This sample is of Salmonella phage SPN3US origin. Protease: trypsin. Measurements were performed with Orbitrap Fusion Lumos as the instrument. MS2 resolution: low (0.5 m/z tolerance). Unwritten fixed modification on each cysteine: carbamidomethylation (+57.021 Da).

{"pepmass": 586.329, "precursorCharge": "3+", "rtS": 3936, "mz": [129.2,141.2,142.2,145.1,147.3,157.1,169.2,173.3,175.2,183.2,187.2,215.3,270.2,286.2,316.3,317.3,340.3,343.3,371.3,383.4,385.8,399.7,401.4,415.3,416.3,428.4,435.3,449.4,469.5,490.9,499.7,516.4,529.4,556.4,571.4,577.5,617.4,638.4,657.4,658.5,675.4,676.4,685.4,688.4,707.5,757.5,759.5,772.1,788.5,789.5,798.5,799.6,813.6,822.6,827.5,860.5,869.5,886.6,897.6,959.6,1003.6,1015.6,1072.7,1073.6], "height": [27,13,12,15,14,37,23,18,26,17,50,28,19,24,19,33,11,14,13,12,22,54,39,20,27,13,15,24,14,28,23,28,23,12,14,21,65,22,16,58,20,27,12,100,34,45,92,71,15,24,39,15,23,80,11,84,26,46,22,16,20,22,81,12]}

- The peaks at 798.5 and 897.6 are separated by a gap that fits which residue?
  The interval measures 99.1 and matches valine (V), residue mass 99.1.

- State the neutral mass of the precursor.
  1755.965 Da; that is (m/z − 1.00728) times 3.

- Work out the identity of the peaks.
  - 688.4: y6
- 759.5: y7
- 860.5: y8
- 822.6: y15^2+
- 772.1: y14^2+
- 617.4: y5
- 399.7: b7^2+
- 187.2: a2
- 798.5: b7
- 401.4: y3
- 157.1: y1-18
- 516.4: y4
- 175.2: y1
- 449.4: b8^2+
- 499.7: b9^2+
- 813.6: y15-18^2+
- 897.6: b8
- 638.4: b6
- 270.2: y2-18
- 959.6: y9
- 799.6: b7 iso1
- 428.4: b4
- 383.4: y3-18

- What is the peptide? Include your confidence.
  LTGRPICVTAATDILR (almost certain)

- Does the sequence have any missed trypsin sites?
  Zero.

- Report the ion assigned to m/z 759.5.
  The signal at m/z 759.5 corresponds to y7, namely the last 7 residues (AATDILR), charge 1+.